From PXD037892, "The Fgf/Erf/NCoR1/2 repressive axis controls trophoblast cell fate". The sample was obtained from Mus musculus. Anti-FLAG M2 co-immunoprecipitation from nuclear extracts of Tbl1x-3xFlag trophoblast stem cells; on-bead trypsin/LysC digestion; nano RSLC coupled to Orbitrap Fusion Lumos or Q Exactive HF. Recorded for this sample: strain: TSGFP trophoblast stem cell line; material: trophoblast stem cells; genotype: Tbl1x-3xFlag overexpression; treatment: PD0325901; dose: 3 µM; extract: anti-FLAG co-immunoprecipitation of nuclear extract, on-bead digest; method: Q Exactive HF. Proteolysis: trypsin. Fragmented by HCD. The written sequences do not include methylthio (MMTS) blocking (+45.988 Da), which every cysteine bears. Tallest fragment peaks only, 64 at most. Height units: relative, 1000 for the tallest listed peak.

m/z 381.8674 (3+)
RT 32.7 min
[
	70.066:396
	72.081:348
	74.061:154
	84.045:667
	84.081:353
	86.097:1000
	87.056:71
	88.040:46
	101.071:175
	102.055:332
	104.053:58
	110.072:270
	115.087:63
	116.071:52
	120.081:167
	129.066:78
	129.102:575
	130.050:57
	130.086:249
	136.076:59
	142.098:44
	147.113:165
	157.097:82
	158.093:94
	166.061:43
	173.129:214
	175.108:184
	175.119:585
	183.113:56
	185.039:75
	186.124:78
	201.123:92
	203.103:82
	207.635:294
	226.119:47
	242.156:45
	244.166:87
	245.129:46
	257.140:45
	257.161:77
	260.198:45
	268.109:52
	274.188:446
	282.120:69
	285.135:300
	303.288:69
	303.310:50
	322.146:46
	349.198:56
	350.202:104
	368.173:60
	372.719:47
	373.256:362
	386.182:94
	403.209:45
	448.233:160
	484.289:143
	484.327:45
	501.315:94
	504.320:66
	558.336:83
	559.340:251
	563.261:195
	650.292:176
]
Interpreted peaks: 175.119 -> y1 +R | 274.188 -> y2 +V | 373.256 -> y3 +V | 501.315 -> y4 +Q | 285.135 -> b2 +FH | 386.182 -> b3 +T | 322.146 -> b5 2+ +QE | 158.093 -> y1-NH3 | 257.161 -> y2-NH3 | 484.289 -> y4-NH3 | 368.173 -> b3-H2O | 257.140 -> a2 | 72.081 -> imm V | 74.061 -> imm T | 84.045 -> imm E-H2O | 101.071 -> imm Q | 102.055 -> imm E | 110.072 -> imm H | 120.081 -> imm F
Peptide: FHTQEQVVR
Confidence: 99%
Modified residues: none
Formula: C50H78N16O15
Theoretical neutral mass: 1142.5833 Da
Backbone bonds with an ion: 6 of 8
Protein: CDK5 regulatory subunit-associated protein 2 (Cdk5rap2, Q8K389)
Location: 470-478
Stretches of unproven order: F1-H2, Q4-E5